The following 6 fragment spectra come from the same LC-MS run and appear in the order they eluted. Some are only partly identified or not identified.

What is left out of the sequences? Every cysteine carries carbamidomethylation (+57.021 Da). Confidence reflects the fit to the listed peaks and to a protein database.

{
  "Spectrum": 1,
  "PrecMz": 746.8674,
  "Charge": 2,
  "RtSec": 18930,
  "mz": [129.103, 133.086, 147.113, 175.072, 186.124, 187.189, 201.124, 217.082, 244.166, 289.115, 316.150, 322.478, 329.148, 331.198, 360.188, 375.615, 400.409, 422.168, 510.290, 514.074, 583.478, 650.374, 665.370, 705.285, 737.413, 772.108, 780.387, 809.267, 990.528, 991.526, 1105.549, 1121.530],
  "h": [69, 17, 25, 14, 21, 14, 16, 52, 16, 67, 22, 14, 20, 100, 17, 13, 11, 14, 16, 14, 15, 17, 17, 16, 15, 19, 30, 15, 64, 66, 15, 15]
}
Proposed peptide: SSNVDPLN(+0.98)NFSVAK
Posterior probability: 0.85
Other possibilities: SSNVDPLNN(+0.98)FSVAK (confidence 0.10)
Monoisotopic mass: 1491.7205 Da
Protein match: non-specific serine/threonine protein kinase (TRIADDRAFT_51134, B3SCA2)
Residues: 41-54
Peak identities for the leading candidate:
- y1-H2O, 129.103
- y1, 147.113
- b2, 175.072
- y2-NH3, 201.124
- b3, 289.115
- int. NVD, 329.148
- y6, 665.370
- y7, 780.387
- y9, 990.528
- y9 13C, 991.526
- y10, 1105.549

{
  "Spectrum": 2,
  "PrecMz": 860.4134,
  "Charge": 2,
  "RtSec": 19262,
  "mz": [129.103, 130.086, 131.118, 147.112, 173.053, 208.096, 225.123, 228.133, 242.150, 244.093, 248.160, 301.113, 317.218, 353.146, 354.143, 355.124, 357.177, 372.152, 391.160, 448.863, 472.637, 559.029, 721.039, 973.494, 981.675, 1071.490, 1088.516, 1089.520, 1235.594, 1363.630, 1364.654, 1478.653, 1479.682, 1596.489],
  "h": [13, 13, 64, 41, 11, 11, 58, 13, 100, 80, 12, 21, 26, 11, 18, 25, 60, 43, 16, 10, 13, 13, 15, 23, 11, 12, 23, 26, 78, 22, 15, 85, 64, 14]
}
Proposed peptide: IQDGAFDINNEAN(+0.98)GIK
Posterior probability: 0.70
Other possibilities: IQDGAFDINN(+0.98)EANGIK (confidence 0.10)
Peak identities for the leading candidate:
- y1-H2O, 129.103
- y1-NH3, 130.086
- y1, 147.112
- b2-NH3, 225.123
- int. IN, 228.133
- b2, 242.150
- int. QD, 244.093
- int. QDG, 301.113
- y3, 317.218
- b3, 357.177
- int. QDGA, 372.152
- int. DGAF, 391.160
- y9, 973.494
- y11, 1235.594

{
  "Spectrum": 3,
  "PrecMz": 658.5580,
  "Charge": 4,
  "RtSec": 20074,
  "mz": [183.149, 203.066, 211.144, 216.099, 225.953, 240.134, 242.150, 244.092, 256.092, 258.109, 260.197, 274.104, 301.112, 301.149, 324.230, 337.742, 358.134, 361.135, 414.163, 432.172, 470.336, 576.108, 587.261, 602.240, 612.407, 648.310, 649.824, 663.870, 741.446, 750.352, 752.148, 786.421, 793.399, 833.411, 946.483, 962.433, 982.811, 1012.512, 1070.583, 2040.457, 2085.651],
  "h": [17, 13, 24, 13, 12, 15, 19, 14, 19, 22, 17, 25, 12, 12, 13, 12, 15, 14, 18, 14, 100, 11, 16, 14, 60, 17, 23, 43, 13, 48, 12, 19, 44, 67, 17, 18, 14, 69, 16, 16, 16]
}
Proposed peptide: SADSAQGGNEQEEEKAEEEAAPLIK selected as M+1
Posterior probability: 0.90
Other possibilities: none found
Monoisotopic mass: 2629.1991 Da
Protein match: Translocon-associated protein subunit alpha (TRIADDRAFT_63858, B3RVF4)
Residues: 75-99
Peak identities:
- int. AAP, 240.134
- b3-H2O, 256.092
- y2, 260.197
- b3, 274.104
- int. GNE, 301.112
- int. PLI, 324.230
- int. GGNE, 358.134
- b4, 361.135
- b5-H2O, 414.163
- b5, 432.172
- y4, 470.336
- y6, 612.407
- y7, 741.446
- y14²⁺, 793.399
- y10, 1070.583

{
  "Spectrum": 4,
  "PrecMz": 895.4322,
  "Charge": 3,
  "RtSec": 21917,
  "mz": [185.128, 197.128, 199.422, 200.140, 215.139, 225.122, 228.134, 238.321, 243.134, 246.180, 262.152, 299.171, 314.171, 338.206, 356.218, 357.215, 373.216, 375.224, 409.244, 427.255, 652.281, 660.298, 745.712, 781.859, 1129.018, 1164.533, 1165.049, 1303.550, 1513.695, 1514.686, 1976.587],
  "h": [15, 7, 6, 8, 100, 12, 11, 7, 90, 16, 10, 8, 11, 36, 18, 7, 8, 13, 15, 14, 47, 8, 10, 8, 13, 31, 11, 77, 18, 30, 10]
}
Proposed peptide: ELIALDNDGKTPLPDDEEDEVEVK selected as M+1
Posterior probability: 0.90
Other possibilities: none found
Monoisotopic mass: 2682.2760 Da
Protein match: Anion exchange protein (TRIADDRAFT_54168, B3RRA8)
Residues: 1018-1041
Peak identities:
- int. IA, 185.128
- a2, 215.139
- b2-H2O, 225.122
- b2, 243.134
- y2, 246.180
- b3-H2O, 338.206
- b3, 356.218
- y3-H2O, 357.215
- y3, 375.224
- b4-H2O, 409.244
- b4, 427.255
- y11²⁺, 652.281
- y20²⁺, 1129.018
- y21²⁺, 1164.533
- y11, 1303.550
- y13, 1513.695
- y13 13C, 1514.686

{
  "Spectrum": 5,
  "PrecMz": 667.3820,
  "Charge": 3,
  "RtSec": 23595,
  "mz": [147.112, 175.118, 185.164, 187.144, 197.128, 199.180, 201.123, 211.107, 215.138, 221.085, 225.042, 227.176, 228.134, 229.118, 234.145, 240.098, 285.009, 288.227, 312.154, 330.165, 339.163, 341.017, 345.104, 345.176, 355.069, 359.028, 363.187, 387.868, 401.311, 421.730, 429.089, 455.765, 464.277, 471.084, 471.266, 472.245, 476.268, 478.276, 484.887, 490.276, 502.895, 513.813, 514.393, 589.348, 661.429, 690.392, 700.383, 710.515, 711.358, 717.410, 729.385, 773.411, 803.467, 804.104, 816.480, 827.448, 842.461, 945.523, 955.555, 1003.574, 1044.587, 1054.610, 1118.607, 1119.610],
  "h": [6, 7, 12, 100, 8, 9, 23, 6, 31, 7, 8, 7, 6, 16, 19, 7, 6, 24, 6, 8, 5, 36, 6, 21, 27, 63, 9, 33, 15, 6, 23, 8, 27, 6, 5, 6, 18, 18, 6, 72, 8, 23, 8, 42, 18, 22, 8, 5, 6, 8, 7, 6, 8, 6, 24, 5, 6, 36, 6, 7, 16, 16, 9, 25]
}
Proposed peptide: KLDDKELLVEVQLIESK selected as M+1
Posterior probability: 0.99
Other possibilities: none found
Monoisotopic mass: 1998.1249 Da
Protein match: PCI domain-containing protein (TRIADDRAFT_59787, B3S6F5)
Residues: 159-175
Peak identities:
- y1, 147.112
- y2, 234.145
- int. IES-H2O, 312.154
- int. IES, 330.165
- y3-H2O, 345.176
- y3, 363.187
- b7²⁺, 421.730
- b4, 472.245
- y4, 476.268
- b8²⁺, 478.276
- y5, 589.348
- y6-NH3, 700.383
- b6-H2O, 711.358
- y6, 717.410
- b6, 729.385
- y7, 816.480
- b7, 842.461
- y8, 945.523
- b8, 955.555
- y9, 1044.587
- b9, 1054.610

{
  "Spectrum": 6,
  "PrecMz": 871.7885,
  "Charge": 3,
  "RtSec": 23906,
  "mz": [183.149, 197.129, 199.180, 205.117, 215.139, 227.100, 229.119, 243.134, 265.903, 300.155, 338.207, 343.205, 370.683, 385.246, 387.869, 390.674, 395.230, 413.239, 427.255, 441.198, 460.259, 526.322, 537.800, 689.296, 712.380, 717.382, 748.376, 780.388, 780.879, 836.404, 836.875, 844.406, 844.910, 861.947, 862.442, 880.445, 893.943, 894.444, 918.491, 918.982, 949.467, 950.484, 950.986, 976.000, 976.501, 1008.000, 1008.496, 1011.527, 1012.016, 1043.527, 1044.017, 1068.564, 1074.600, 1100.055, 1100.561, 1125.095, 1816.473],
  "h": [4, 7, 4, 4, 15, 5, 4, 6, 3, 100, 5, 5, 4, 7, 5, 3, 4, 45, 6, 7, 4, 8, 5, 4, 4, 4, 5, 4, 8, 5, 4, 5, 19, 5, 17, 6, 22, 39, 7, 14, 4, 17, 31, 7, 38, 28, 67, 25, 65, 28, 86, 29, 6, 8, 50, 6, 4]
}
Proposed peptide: AVEILADIVQNPLLGEAEM(+15.99)ERER selected as M+2
Posterior probability: 0.90
Other possibilities: none found
Monoisotopic mass: 2610.3323 Da
Protein match: Mitochondrial-processing peptidase subunit beta (TRIADDRAFT_63547, B3RIC4)
Residues: 138-160
Peak identities:
- b3, 300.155
- a4, 385.246
- b4-H2O, 395.230
- b4, 413.239
- int. EILA, 427.255
- y3, 460.259
- b5, 526.322
- b7, 712.380
- y13-CH4SO²⁺, 748.376
- y13²⁺, 780.388
- y14²⁺, 844.406
- y14²⁺ 13C, 844.910
- y15-CH4SO²⁺, 861.947
- y15-CH4SO²⁺ 13C, 862.442
- y15²⁺, 893.943
- y15²⁺ 13C, 894.444
- y16²⁺, 950.484
- y16²⁺ 13C, 950.986
- y17-CH4SO²⁺, 976.000
- y17-CH4SO²⁺ 13C, 976.501
- y17²⁺, 1008.000
- y17²⁺ 13C, 1008.496
- y18²⁺, 1043.527
- y19²⁺, 1100.055
- y19²⁺ 13C, 1100.561

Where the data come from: The material is from Trichoplax sp. H2. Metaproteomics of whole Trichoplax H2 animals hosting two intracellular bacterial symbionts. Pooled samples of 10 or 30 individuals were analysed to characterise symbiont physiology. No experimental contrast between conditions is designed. The sample: material: whole animals. Digestion enzyme: trypsin. Instrument = Q Exactive; fragmentation = HCD.